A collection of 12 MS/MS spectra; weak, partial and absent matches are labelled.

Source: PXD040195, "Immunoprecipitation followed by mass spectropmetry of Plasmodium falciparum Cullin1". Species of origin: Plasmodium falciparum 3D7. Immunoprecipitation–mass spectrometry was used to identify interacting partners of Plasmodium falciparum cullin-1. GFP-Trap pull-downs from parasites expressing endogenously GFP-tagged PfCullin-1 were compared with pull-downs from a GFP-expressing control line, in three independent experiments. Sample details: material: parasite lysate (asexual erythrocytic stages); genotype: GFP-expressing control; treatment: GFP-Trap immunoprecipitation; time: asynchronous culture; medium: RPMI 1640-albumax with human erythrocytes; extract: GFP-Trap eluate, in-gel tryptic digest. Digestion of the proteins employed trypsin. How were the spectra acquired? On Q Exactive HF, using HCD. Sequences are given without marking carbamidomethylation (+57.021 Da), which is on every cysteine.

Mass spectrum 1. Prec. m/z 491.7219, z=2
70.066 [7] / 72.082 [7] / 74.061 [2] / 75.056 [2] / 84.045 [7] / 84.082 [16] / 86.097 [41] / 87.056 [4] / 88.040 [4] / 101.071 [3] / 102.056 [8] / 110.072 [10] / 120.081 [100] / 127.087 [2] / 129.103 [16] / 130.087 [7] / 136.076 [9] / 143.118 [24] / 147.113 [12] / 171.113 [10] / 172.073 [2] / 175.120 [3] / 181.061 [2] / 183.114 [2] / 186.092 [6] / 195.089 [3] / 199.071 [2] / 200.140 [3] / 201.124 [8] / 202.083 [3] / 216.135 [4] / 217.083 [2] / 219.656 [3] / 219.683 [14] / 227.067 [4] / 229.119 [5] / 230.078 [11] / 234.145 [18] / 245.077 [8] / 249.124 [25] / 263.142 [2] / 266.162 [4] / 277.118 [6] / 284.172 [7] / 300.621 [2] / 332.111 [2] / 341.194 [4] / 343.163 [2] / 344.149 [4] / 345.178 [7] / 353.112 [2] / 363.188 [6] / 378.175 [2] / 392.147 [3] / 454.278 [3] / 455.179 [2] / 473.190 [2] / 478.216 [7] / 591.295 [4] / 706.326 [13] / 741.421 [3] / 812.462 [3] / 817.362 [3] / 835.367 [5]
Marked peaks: {"84.045": "imm. E-H2O", "84.082": "imm. K-NH3", "86.097": "imm. L/I", "88.040": "imm. D", "102.056": "imm. E", "120.081": "imm. F", "129.103": "y1-H2O", "130.087": "y1-NH3", "147.113": "y1", "199.071": "internal-ES-H2O", "201.124": "internal-DI-CO", "216.135": "y2-H2O", "217.083": "internal-ES", "227.067": "internal-ED-H2O", "229.119": "internal-DI", "234.145": "y2", "245.077": "internal-ED", "249.124": "a2", "277.118": "b2", "332.111": "internal-DES", "344.149": "internal-DID", "345.178": "y3-H2O", "363.188": "y3", "392.147": "b3", "473.190": "internal-EDID", "478.216": "y4", "591.295": "y5", "706.326": "y6", "817.362": "y7-H2O", "835.367": "y7"}
Putative peptide: FEDIDESK - firm
Mods: none
Intensity explained: 68%
Cleavages seen: 7 of 7
From protein: T-complex protein 1 subunit epsilon (PF3D7_0320300, O97282)
Residues whose order the peaks leave open: none

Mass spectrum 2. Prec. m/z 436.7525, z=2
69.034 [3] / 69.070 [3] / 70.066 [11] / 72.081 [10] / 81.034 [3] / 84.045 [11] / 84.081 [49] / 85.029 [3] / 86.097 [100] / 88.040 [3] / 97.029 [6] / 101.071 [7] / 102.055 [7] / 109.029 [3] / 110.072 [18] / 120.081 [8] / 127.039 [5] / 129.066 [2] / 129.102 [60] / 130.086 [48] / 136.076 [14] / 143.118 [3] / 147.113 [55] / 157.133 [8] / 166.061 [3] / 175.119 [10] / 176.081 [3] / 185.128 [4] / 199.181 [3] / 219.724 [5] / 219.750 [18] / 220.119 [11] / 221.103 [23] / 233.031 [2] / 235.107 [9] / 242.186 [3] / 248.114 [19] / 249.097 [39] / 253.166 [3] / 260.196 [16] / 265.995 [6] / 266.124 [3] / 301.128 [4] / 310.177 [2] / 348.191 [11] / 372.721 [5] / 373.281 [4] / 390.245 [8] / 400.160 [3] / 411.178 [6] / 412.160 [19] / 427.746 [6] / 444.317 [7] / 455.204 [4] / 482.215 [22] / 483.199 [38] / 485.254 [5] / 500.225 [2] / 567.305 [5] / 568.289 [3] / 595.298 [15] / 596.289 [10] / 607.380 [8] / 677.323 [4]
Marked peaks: {"84.045": "imm. Q-NH3", "84.081": "imm. K-NH3", "86.097": "imm. L/I", "101.071": "a1", "110.072": "imm. H", "129.102": "y1-H2O", "130.086": "y1-NH3", "136.076": "imm. Y", "147.113": "y1", "157.133": "internal-AL-CO", "185.128": "internal-AL", "235.107": "internal-YA", "242.186": "y2-H2O", "248.114": "b2-H2O", "249.097": "b2-NH3", "260.196": "y2", "266.124": "b2", "301.128": "internal-HY", "348.191": "internal-YAL", "372.721": "y6++", "373.281": "y3", "411.178": "b3-H2O", "412.160": "b3-NH3", "427.746": "p-H2O++", "444.317": "y4", "482.215": "b4-H2O", "483.199": "b4-NH3", "500.225": "b4", "595.298": "b5-H2O", "607.380": "y5"}
Putative peptide: QHYALIK - firm
Mods: none
Intensity explained: 75%
Cleavages seen: 6 of 6
From protein: Uncharacterized protein (PF3D7_0501000, Q8I490)
Residues whose order the peaks leave open: none

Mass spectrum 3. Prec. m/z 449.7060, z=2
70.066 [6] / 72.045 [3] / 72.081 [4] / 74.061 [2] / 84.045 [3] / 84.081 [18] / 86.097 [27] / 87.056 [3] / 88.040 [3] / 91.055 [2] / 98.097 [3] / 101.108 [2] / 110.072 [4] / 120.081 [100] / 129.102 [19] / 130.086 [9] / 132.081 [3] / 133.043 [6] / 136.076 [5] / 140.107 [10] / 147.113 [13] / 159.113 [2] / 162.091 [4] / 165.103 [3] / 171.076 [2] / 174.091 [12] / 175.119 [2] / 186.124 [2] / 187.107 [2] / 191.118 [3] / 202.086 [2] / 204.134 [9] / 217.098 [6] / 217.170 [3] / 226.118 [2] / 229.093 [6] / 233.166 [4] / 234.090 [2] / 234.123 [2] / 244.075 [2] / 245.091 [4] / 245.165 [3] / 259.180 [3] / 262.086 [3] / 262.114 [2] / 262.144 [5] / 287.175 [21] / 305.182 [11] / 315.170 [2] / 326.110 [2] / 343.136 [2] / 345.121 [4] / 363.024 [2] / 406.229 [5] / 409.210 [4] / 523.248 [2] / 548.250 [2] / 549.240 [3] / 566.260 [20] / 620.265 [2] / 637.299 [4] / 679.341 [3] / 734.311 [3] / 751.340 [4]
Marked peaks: {"84.081": "imm. K-NH3", "87.056": "imm. N", "88.040": "imm. D", "101.108": "imm. K", "120.081": "imm. F", "129.102": "y1-H2O", "130.086": "y1-NH3", "147.113": "y1", "234.123": "a2", "245.091": "b2-NH3", "262.114": "b2", "262.144": "y2", "343.136": "internal-NNN", "409.210": "y3", "523.248": "y4", "620.265": "y5-NH3", "637.299": "y5", "734.311": "y6-NH3", "751.340": "y6"}
Putative peptide: FNNNFDK - firm
Mods: none
Intensity explained: 47%
Cleavages seen: 6 of 6
Residues whose order the peaks leave open: none

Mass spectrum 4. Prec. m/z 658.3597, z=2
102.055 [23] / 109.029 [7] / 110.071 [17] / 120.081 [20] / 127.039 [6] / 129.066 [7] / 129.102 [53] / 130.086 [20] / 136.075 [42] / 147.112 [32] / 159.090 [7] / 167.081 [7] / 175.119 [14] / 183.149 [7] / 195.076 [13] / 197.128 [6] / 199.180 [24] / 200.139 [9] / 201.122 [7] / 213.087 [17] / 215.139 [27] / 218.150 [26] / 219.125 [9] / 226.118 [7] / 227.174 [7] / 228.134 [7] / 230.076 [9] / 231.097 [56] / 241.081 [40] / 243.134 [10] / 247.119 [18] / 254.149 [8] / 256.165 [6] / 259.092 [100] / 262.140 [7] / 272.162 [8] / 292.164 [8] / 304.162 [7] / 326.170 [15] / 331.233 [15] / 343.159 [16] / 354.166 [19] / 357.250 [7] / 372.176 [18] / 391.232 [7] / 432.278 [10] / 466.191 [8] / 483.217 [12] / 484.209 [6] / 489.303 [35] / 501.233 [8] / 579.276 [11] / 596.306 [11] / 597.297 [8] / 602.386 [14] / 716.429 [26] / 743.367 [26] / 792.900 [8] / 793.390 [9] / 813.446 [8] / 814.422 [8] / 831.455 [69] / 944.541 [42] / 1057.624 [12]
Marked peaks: {"102.055": "a1", "129.102": "y1-H2O", "130.086": "y1-NH3", "147.112": "y1", "197.128": "internal-TI-H2O", "199.180": "internal-II-CO", "200.139": "y2-H2O", "201.122": "y2-NH3", "215.139": "internal-TI", "218.150": "y2", "227.174": "internal-II", "228.134": "internal-NL", "230.076": "internal-DN", "231.097": "a2", "241.081": "b2-H2O", "243.134": "internal-EI", "254.149": "internal-LGT-H2O", "259.092": "b2", "272.162": "internal-LGT", "331.233": "y3", "343.159": "internal-IDN", "354.166": "b3-H2O", "372.176": "b3", "432.278": "y4", "489.303": "y5", "602.386": "y6", "716.429": "y7", "813.446": "y8-H2O", "814.422": "y8-NH3", "831.455": "y8", "944.541": "y9", "1057.624": "y10"}
Putative peptide: EEIIDNLGTIAK - firm
Mods: none
Intensity explained: 68%
Cleavages seen: 10 of 11
From protein: Heat shock protein 90, putative (PF3D7_1118200, Q8III6)
Residues whose order the peaks leave open: none

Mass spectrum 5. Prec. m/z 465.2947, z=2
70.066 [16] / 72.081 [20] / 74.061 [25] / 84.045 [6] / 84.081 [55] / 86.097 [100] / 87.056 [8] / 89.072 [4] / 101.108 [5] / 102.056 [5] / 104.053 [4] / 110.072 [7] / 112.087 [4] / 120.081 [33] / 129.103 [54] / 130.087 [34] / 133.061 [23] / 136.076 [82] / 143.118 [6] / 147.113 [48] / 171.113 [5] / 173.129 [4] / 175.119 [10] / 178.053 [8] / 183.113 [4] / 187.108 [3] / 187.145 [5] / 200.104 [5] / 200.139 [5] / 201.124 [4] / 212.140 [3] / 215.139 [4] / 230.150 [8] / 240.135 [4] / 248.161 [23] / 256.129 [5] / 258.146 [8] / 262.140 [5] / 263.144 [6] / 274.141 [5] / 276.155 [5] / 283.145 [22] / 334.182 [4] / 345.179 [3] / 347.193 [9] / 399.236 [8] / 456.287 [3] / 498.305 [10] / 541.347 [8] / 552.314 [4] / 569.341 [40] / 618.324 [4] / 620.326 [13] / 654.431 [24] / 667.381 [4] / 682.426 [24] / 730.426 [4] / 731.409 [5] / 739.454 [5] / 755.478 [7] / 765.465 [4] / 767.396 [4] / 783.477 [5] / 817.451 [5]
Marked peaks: {"72.081": "imm. V", "74.061": "imm. T", "84.045": "imm. E-H2O", "84.081": "imm. K-NH3", "86.097": "imm. L/I", "101.108": "imm. K", "102.056": "imm. E", "112.087": "imm. R-NH3", "129.103": "y1-H2O", "130.087": "y1-NH3", "147.113": "y1", "230.150": "y2-H2O", "248.161": "y2", "399.236": "b3", "456.287": "p-H2O++", "498.305": "b4", "541.347": "a5", "552.314": "b5-NH3", "569.341": "b5", "654.431": "a6", "682.426": "b6", "755.478": "a7", "765.465": "b7-H2O", "783.477": "b7"}
Putative peptide: RIEVALTK - firm
Mods: none
Intensity explained: 59%
Cleavages seen: 5 of 7
From protein: Dipeptidyl aminopeptidase 1 (DPAP1, Q8IIJ9)
Residues whose order the peaks leave open: R1-E3

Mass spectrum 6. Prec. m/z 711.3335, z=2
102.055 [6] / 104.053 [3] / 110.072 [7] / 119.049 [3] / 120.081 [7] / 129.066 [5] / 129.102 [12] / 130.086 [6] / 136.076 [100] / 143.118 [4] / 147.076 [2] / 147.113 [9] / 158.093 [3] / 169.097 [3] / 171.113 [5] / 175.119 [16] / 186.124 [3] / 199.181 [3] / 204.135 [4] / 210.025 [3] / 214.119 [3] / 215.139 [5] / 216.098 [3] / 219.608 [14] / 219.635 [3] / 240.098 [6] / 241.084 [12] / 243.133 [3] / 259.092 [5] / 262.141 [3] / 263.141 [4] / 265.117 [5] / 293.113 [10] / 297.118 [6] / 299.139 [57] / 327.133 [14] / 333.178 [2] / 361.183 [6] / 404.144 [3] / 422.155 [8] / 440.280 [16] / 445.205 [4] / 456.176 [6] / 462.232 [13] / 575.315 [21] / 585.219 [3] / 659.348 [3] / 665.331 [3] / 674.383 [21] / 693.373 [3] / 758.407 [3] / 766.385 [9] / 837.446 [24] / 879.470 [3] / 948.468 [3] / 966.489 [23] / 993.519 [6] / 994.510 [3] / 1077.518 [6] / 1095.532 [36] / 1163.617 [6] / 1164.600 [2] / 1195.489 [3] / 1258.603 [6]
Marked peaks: {"102.055": "imm. E", "136.076": "imm. Y", "158.093": "y1-NH3", "175.119": "y1", "215.139": "internal-IT", "241.084": "internal-EE-H2O", "259.092": "internal-EE", "263.141": "internal-YV", "265.117": "internal-YE-CO", "293.113": "internal-YE", "299.139": "a2", "327.133": "b2", "361.183": "y3", "404.144": "internal-YEE-H2O", "422.155": "internal-YEE", "445.205": "y4-NH3", "456.176": "b3", "462.232": "y4", "575.315": "y5", "585.219": "b4", "674.383": "y6", "837.446": "y7", "966.489": "y8", "1077.518": "y9-H2O", "1095.532": "y9", "1258.603": "y10"}
Putative peptide: YYEEYVITGER - firm
Mods: none
Intensity explained: 70%
Cleavages seen: 9 of 10
From protein: Heat shock protein 101 (PF3D7_1116800, Q8IIJ8)
Residues whose order the peaks leave open: G9-E10

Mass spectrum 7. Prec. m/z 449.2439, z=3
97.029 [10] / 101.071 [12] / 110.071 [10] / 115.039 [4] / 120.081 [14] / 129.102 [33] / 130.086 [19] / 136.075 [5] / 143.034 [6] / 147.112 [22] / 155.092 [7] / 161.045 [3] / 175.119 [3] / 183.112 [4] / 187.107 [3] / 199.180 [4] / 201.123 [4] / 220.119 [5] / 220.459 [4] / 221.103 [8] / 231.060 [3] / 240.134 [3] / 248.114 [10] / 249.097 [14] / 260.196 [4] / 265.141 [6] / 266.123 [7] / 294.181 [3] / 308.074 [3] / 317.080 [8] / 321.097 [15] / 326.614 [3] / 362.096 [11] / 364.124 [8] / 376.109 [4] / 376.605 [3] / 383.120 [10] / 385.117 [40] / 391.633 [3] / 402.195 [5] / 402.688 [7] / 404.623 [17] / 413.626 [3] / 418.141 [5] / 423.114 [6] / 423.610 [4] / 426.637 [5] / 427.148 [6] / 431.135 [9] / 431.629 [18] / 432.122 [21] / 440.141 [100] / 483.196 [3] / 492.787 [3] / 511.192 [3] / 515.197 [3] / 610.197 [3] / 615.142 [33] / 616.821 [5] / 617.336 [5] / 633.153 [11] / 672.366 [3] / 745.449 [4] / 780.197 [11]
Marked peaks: {"129.102": "y1-H2O", "130.086": "y1-NH3", "147.112": "y1", "201.123": "a2", "260.196": "y2", "492.787": "y8-H2O++", "616.821": "y10++", "745.449": "y6"}
Putative peptide: LDDEKKEDLLK - good
Mods: none
Intensity explained: 15%
Cleavages seen: 4 of 10
From protein: Early transcribed membrane protein 10.2 (PF3D7_1033200, Q8IJ76)
Residues whose order the peaks leave open: D2-K5, K6-L9

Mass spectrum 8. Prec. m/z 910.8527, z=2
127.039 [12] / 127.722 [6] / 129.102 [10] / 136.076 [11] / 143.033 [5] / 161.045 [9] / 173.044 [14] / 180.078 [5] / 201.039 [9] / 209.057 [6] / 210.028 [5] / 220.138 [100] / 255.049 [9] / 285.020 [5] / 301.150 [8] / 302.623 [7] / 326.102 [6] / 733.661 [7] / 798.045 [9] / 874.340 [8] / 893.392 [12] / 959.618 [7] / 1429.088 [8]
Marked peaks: no assignments
Putative peptide: unknown

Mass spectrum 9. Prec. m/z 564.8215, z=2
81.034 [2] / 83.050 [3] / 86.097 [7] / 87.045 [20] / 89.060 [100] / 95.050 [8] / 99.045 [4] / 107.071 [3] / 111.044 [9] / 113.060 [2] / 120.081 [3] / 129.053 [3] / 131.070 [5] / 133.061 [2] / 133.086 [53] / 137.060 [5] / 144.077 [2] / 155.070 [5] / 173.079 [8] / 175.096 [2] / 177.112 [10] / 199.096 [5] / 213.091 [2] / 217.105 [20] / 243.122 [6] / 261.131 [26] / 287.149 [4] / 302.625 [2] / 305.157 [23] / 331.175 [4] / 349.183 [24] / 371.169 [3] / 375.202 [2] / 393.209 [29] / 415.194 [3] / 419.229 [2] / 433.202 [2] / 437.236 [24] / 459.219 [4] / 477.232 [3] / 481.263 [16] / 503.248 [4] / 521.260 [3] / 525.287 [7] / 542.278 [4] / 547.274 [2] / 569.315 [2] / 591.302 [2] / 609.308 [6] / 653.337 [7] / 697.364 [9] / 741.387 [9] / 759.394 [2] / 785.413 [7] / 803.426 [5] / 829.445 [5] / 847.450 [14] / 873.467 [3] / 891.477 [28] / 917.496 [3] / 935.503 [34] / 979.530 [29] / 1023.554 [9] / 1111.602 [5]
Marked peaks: no assignments
Putative peptide: unassigned

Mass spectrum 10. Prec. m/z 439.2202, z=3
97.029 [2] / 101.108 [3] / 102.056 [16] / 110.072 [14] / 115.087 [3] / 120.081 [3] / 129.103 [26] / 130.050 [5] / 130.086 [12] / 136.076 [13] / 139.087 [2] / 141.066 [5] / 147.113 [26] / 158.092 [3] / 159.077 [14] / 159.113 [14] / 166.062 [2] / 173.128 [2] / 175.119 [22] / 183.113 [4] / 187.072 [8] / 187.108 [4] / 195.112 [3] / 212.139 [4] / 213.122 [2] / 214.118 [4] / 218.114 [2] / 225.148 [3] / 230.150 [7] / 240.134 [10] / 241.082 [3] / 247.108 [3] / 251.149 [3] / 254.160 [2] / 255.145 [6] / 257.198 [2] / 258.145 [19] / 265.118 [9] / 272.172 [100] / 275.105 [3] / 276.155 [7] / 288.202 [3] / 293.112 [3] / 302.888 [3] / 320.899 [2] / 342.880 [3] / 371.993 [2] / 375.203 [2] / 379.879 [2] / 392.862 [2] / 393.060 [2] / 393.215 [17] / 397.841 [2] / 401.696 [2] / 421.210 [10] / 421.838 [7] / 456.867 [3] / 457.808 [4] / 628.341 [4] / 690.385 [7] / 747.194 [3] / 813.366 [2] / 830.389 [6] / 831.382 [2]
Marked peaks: {"101.108": "a1", "102.056": "imm. E", "129.103": "b2++", "158.092": "y1-NH3", "175.119": "y1", "254.160": "y2-H2O", "255.145": "y2-NH3", "257.198": "b2", "258.145": "b4++", "272.172": "y2", "813.366": "b7-NH3", "830.389": "b7"}
Putative peptide: KKEEEGEVDPR - fair

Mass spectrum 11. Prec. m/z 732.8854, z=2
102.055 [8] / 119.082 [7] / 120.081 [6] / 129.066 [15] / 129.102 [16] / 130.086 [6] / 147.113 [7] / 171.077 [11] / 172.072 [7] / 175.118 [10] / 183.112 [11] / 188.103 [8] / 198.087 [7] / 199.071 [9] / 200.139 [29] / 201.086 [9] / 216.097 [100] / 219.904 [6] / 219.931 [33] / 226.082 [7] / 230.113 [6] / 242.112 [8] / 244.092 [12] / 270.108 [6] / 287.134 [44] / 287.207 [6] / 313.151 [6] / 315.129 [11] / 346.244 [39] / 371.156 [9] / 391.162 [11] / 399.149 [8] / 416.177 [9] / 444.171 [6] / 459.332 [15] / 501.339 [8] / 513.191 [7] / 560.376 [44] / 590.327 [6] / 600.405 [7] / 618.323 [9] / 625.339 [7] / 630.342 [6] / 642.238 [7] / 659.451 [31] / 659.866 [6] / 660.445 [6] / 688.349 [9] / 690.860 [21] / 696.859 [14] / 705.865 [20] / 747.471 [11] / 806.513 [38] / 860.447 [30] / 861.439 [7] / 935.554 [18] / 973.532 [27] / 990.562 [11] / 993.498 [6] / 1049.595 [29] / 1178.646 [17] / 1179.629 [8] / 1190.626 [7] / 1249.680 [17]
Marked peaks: no assignments
Putative peptide: none found

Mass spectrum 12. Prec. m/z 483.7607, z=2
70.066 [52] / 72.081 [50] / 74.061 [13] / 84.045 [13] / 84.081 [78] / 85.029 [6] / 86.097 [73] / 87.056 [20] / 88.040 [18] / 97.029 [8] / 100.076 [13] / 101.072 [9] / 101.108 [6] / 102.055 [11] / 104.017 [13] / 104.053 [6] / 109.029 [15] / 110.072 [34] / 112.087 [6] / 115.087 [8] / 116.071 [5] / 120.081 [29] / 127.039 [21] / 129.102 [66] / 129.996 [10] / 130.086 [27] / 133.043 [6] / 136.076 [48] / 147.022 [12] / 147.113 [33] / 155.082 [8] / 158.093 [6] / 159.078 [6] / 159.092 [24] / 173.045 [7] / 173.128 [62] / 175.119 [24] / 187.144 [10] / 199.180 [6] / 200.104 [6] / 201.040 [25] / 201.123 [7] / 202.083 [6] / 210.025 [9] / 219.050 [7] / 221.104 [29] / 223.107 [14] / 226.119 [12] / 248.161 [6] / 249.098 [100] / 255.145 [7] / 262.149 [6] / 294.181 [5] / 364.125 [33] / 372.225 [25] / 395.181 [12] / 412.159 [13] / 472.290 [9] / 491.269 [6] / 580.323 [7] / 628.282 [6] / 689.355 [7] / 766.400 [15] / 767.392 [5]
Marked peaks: {"70.066": "imm. P", "84.045": "imm. Q-NH3", "84.081": "imm. K-NH3", "86.097": "imm. L/I", "101.072": "imm. Q", "101.108": "imm. K", "110.072": "imm. H", "129.102": "y1-H2O", "130.086": "y1-NH3", "147.113": "y1", "159.092": "imm. W", "173.128": "a2", "201.123": "b2", "255.145": "y4++", "372.225": "y3", "395.181": "internal-WAH", "580.323": "y5", "766.400": "y6"}
Putative peptide: SLWAHPQK - fair